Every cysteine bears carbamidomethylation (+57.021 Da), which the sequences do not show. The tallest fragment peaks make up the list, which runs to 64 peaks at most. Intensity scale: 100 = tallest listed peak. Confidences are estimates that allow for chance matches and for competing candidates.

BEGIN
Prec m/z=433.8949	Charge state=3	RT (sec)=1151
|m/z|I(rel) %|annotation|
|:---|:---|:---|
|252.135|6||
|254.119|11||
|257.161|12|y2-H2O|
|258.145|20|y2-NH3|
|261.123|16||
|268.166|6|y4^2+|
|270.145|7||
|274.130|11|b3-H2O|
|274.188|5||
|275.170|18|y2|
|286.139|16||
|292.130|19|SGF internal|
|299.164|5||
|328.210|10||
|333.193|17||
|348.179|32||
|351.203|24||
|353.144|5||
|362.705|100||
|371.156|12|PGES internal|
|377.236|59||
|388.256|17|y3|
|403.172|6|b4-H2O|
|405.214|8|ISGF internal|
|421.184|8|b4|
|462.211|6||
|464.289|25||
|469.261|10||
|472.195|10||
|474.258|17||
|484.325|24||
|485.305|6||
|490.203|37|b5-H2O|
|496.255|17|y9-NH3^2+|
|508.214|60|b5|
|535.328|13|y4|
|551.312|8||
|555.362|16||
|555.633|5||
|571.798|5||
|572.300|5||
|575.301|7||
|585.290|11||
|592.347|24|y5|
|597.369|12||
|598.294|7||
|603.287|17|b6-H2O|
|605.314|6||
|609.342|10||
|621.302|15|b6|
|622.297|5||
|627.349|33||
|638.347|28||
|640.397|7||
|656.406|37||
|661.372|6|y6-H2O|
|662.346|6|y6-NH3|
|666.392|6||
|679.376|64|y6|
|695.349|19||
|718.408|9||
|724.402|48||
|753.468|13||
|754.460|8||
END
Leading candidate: HPGESISGFIQK
Match probability: 0.99
PTMs: none | Matched intensity: 36% | Bond coverage: 7 of 11 | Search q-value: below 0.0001 | Measured neutral mass: 1298.663 Da

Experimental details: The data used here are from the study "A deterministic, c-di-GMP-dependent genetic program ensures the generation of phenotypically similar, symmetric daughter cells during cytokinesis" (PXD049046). The sample was sourced from Myxococcus xanthus. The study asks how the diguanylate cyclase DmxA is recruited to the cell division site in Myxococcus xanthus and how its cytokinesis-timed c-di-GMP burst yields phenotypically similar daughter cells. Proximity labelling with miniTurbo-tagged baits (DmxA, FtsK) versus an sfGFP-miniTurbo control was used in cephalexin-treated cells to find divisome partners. Cleavage enzyme: trypsin. These are HCD spectra acquired on Orbitrap Exploris 480.